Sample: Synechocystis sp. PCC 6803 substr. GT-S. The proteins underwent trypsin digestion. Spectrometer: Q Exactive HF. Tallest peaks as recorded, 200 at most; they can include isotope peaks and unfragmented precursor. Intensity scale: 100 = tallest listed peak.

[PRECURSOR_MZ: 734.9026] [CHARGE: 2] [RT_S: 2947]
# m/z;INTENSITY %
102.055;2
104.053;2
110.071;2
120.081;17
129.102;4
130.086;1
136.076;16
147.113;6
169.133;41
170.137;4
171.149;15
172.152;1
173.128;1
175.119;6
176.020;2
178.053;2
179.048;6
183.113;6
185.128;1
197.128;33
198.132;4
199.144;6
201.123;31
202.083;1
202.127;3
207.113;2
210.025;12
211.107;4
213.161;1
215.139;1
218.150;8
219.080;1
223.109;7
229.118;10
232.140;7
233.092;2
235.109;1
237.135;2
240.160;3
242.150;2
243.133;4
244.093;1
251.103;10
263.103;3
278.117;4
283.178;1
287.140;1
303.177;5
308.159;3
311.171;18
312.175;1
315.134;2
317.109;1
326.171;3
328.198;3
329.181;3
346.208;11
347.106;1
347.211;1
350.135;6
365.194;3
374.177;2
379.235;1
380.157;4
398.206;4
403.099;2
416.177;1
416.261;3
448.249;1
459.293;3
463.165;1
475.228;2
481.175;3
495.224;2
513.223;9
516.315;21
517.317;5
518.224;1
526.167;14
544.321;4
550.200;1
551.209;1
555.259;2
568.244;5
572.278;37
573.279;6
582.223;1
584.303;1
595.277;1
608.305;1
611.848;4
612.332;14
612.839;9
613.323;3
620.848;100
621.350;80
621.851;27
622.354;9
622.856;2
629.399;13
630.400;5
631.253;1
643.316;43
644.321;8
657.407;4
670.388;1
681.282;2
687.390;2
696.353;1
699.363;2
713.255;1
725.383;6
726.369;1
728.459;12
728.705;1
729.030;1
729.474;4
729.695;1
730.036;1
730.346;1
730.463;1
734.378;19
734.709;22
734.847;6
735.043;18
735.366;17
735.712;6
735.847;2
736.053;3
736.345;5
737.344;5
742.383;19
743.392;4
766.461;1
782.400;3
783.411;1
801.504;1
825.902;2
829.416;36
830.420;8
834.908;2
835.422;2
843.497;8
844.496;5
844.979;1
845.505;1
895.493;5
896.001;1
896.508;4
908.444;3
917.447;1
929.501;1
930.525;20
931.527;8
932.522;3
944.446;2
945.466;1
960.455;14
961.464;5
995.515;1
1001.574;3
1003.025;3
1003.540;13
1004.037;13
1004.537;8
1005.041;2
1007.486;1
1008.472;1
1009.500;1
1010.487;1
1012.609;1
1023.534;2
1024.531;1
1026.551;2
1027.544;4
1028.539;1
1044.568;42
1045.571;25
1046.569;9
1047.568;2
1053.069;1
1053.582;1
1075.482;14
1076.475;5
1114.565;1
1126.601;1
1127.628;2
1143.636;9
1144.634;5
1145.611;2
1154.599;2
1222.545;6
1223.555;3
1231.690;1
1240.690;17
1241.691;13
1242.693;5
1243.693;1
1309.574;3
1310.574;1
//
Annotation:
147.113  y1
218.150  y2
346.208  y3
459.293  y4
516.315  y5
629.399  y6
843.497  y8
930.525  y9
1044.568  y10
1143.636  y11
1240.690  y12
620.848  y12++
670.388  y13++
229.118  b2
326.171  b3
129.102  y1-H2O
130.086  y1-NH3
328.198  y3-H2O
329.181  y3-NH3
1026.551  y10-H2O
1027.544  y10-NH3
1126.601  y11-NH3
611.848  y12-H2O++
612.332  y12-NH3++
211.107  b2-H2O
308.159  b3-H2O
608.305  b6-H2O
102.055  a1
201.123  a2
311.171  internal PVN
317.109  internal NSD
398.206  internal PVNS
416.177  internal VNSD
202.127  a2 isotope
312.175  internal PVN isotope
347.211  y3 isotope
517.317  y5 isotope
612.839  y12-NH3++ isotope
621.350  y12++ isotope
621.851  y12++ 2nd isotope
622.354  y12++ 3rd isotope
630.400  y6 isotope
844.496  y8 isotope
845.505  y8 2nd isotope
931.527  y9 isotope
1028.539  y10-NH3 isotope
1045.571  y10 isotope
1046.569  y10 2nd isotope
1047.568  y10 3rd isotope
1144.634  y11 isotope
1241.691  y12 isotope
1242.693  y12 2nd isotope
1243.693  y12 3rd isotope
Match: EVPVNSDVLGIQAK
ID confidence: 0.99
Lower-ranked matches: nothing close
Mass error: -1.8 ppm | Share of listed intensity explained: 43% | Backbone bonds with an ion: 12 of 13 | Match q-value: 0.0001 | Species: Synechocystis sp. | Observed mass: 1467.791 Da